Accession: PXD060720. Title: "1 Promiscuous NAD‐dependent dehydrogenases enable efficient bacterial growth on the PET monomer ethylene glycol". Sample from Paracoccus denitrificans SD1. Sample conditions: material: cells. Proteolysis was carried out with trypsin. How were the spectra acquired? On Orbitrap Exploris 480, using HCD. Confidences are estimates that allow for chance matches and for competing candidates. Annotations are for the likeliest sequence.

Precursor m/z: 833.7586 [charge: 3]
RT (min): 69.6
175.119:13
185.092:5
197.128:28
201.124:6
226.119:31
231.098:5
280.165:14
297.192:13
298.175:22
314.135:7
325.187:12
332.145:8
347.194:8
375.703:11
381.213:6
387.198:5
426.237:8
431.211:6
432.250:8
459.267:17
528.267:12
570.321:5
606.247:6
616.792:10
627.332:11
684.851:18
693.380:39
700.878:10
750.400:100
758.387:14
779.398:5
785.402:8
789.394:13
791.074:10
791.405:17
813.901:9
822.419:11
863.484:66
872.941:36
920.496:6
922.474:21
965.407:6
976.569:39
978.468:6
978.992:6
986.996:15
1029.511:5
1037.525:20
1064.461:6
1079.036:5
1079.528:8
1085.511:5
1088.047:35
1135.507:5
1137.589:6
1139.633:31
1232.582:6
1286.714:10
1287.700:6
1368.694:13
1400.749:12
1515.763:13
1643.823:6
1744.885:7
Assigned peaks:
* 175.119 = y1+
* 459.267 = y4+
* 693.380 = y6+
* 347.194 = y6++
* 750.400 = y7+
* 375.703 = y7++
* 863.484 = y8+
* 432.250 = y8++
* 976.569 = y9+
* 1139.633 = y10+
* 570.321 = y10++
* 1286.714 = y11+
* 1400.749 = y12+
* 700.878 = y12++
* 1515.763 = y13+
* 758.387 = y13++
* 1643.823 = y14+
* 822.419 = y14++
* 1744.885 = y15+
* 872.941 = y15++
* 922.474 = y16++
* 986.996 = y17++
* 1037.525 = y18++
* 1088.047 = y19++
* 1137.589 = y20++
* 791.074 = y21+++
* 226.119 = b3+
* 325.187 = b4+
* 426.237 = b5+
* 813.901 = y14-NH3++
* 1079.036 = y19-H2O++
* 1079.528 = y19-NH3++
* 297.192 = a4+
* 197.128 = int. PV
* 201.124 = int. VT
* 231.098 = int. TE
* 280.165 = int. PVT-H2O
* 298.175 = int. PVT
* 314.135 = int. TTE-H2O
* 332.145 = int. TTE
* 431.211 = int. VTTE
* 528.267 = int. PVTTE
* 627.332 = int. PVTTEV
* 791.405 = y21+++ iso1
ID: GAPVTTEVTQDNFYILGPHGQVR 0.99
Modifications: none | Formula: C111H171N31O35 | Theoretical neutral mass: 2498.2554 Da | Matched intensity: 84% | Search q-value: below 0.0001 | Source protein: Electron transfer flavoprotein-ubiquinone oxidoreductase (Pden_0425, A1AZ45) | Precursor neutral mass: 2498.254 Da | Order not fixed by the main ion series: G1-A2, P18-H19, G20-V22